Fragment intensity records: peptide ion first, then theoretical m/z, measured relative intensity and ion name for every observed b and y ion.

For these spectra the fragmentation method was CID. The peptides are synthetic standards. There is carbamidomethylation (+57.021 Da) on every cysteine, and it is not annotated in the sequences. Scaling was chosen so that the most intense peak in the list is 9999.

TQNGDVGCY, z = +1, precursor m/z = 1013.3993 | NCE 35
{342.112, 840} = y2; {344.156, 171} = b3; {399.133, 630} = y3
{401.178, 269} = b4; {498.202, 4553} = y4; {516.205, 3210} = b5
{613.229, 726} = y5; {615.273, 6132} = b6; {670.250, 2702} = y6
{672.295, 1937} = b7; {784.293, 9999} = y7; {832.325, 8549} = b8
{912.352, 353} = y8

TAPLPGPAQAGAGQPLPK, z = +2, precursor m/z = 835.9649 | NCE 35
{244.166, 116} = y2; {270.145, 102} = b3; {357.250, 13} = y3
{383.229, 320} = b4; {419.743, 2} = y9(2+); {454.302, 333} = y4
{480.282, 30} = b5; {519.291, 85} = y11(2+); {537.303, 83} = b6
{567.817, 79} = y12(2+); {582.361, 29} = y5; {596.328, 31} = y13(2+)
{634.356, 10} = b7; {639.382, 208} = y6; {644.854, 8637} = y14(2+)
{701.396, 88} = y15(2+); {705.393, 69} = b8; {710.420, 77} = y7
{749.922, 9999} = y16(2+); {767.441, 332} = y8; {785.441, 124} = y17(2+)
{838.478, 40} = y9; {904.489, 159} = b10; {961.510, 23} = b11
{966.537, 133} = y10; {1032.547, 112} = b12; {1037.574, 20} = y11
{1089.569, 40} = b13; {1134.627, 509} = y12; {1191.648, 274} = y13
{1217.627, 334} = b14; {1288.701, 3562} = y14; {1314.680, 14} = b15
{1401.785, 88} = y15; {1427.764, 351} = b16; {1498.838, 48} = y16
{1524.817, 6} = b17

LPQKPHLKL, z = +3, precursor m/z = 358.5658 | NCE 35
{130.602, 20} = y2(2+); {132.102, 141} = y1; {187.144, 5} = y3(2+)
{211.144, 1003} = b2; {260.197, 306} = y2; {304.200, 204} = y5(2+)
{339.203, 75} = b3; {351.208, 23} = b6(2+); {373.281, 281} = y3
{407.750, 91} = b7(2+); {467.298, 93} = b4; {471.798, 1025} = b8(2+)
{480.803, 9999} = y8(2+); {510.340, 93} = y4; {564.350, 14} = b5
{607.393, 696} = y5; {701.409, 231} = b6; {735.488, 310} = y6
{814.493, 35} = b7; {863.546, 11} = y7